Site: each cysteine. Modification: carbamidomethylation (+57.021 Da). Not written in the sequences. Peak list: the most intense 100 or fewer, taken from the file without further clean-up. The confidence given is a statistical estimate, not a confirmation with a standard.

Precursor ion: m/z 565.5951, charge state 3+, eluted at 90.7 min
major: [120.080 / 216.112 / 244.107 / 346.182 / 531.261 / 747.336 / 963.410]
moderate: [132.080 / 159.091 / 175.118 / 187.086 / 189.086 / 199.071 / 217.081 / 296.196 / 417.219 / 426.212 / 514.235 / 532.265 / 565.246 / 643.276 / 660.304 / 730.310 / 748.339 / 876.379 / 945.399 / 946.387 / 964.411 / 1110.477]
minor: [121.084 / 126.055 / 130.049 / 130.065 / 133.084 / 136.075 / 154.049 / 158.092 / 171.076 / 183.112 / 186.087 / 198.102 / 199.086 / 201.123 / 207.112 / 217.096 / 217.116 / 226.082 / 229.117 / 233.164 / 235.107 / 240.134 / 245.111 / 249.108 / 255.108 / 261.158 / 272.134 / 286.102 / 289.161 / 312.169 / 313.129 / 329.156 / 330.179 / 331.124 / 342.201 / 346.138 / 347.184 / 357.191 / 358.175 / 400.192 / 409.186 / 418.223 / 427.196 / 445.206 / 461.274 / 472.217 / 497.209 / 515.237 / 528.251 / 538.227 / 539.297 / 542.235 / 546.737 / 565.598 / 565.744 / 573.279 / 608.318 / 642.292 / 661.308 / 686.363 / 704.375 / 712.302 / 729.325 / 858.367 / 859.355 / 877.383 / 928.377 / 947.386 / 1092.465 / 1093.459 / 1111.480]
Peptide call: GWLS[+27.9949]LFSESENAGNR
ID confidence: 80%
Next best: another sequence or form (20%)
Annotation:
120.080 → Imm-F
121.084 → Imm-F M+1
158.092 → y1-NH3
159.091 → Imm-W
175.118 → y1
186.087 → internal NA
189.086 → internal SE-CO
199.071 → internal SE-H2O
201.123 → internal LS[+27.9949]-CO
207.112 → internal FS-CO
216.112 → a2
217.081 → internal SE
217.096 → internal FS-H2O
217.116 → a2 M+1
229.117 → internal LS[+27.9949]
233.164 → internal LF-CO
235.107 → internal FS
244.107 → b2
245.111 → b2 M+1
261.158 → internal LF
272.134 → y2-NH3
289.161 → y2
329.156 → y3-NH3
331.124 → internal SEN
342.201 → internal LS[+27.9949]L
346.182 → y3
347.184 → y3 M+1
357.191 → b3
400.192 → y4-NH3
417.219 → y4
418.223 → y4 M+1
472.217 → b4
514.235 → y5-NH3
515.237 → y5-NH3 M+1
531.261 → y5
532.265 → y5 M+1
546.737 → y10-H2O^2+
565.598 → precursor^3+
642.292 → y6-H2O
643.276 → y6-NH3
660.304 → y6
661.308 → y6 M+1
729.325 → y7-H2O
730.310 → y7-NH3
747.336 → y7
748.339 → y7 M+1
858.367 → y8-H2O
859.355 → y8-NH3
876.379 → y8
877.383 → y8 M+1
945.399 → y9-H2O
946.387 → y9-NH3
947.386 → y9-NH3 M+1
963.410 → y9
964.411 → y9 M+1
1092.465 → y10-H2O
1093.459 → y10-NH3
1110.477 → y10
1111.480 → y10 M+1

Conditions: Sample origin: Nitrososphaera viennensis EN76. Recorded for this sample: strain: EN76; material: membrane protein complex (ammonia monooxygenase band); treatment: DSSO cross-linking; medium: freshwater medium with ammonium chloride and pyruvate, continuous culture; extract: DDM membrane extract, BN-PAGE band 7. Digestion of the proteins employed trypsin. Instrument used: Q Exactive HF. Fragmentation used: HCD.